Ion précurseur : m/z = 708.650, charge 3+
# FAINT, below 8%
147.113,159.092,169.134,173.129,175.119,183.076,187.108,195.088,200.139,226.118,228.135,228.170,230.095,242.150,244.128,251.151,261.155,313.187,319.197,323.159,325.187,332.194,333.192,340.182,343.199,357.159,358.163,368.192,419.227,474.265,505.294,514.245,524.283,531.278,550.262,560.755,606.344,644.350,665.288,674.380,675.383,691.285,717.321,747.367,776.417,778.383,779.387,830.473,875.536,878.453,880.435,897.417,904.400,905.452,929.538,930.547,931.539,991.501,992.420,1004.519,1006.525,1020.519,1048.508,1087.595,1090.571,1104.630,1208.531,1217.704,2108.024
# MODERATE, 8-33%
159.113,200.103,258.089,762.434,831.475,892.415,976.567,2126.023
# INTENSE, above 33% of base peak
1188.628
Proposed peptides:
1) SVTDSNSPQC[Carbamidomethyl]GVNLDMSANK (confidence 0.99)
Mods: carbamidomethylation on C10
Calculated monoisotopic mass: 2122.9259 Da
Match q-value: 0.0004
Source protein: Right handed beta helix domain-containing protein (NEMVEDRAFT_v1g170503, A7SGU4)
Protein's organism: Nematostella vectensis
Neutral mass: 2122.928 Da
Order not fixed by the main ion series: S1-V2, T3-S7, P8-Q9
Assignments:
mz,ion
147.113,y1
261.155,y2
332.194,y3
419.227,y4
550.262,y5
665.288,y6
778.383,y7
892.415,y8
991.501,y9
1048.508,y10
1208.531,y11
717.321,y13^2
187.108,b2
691.285,b7
244.128,y2-NH3
159.113,a2

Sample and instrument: Organism of origin: Nematostella vectensis. The digest was prepared with trypsin. Acquisition instrument: Q Exactive. Note that fragments of known charge are reported as if singly charged.